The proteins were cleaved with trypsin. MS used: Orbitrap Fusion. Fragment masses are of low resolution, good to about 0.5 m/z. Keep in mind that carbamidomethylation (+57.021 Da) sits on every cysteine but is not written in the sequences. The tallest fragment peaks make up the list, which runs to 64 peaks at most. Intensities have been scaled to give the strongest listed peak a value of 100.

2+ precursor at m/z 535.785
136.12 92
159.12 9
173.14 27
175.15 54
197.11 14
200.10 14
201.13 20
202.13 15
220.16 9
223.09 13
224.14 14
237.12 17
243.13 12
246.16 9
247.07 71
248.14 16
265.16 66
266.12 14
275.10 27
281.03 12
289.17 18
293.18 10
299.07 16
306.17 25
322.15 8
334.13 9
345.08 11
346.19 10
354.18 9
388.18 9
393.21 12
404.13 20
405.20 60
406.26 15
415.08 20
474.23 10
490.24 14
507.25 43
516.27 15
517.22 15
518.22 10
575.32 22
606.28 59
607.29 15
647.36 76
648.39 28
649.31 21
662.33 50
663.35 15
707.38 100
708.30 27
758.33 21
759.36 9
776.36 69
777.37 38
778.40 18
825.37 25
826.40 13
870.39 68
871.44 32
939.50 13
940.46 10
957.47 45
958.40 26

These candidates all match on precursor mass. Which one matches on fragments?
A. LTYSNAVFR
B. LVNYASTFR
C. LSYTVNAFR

Option C.

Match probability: 99%
Peak assignments:
| m/z | ion |
|---|---|
| 136.12 | immonium Y |
| 173.14 | a2 |
| 175.15 | y1 |
| 201.13 | b2 |
| 322.15 | y2 |
| 354.18 | y6(2+) |
| 393.21 | y3 |
| 490.24 | y4-NH3 |
| 507.25 | y4 |
| 606.28 | y5 |
| 607.29 | y5 isotope |
| 707.38 | y6 |
| 708.30 | y6 isotope |
| 870.39 | y7 |
| 871.44 | y7 isotope |
| 939.50 | y8-H2O |
| 957.47 | y8 |
| 958.40 | y8 isotope |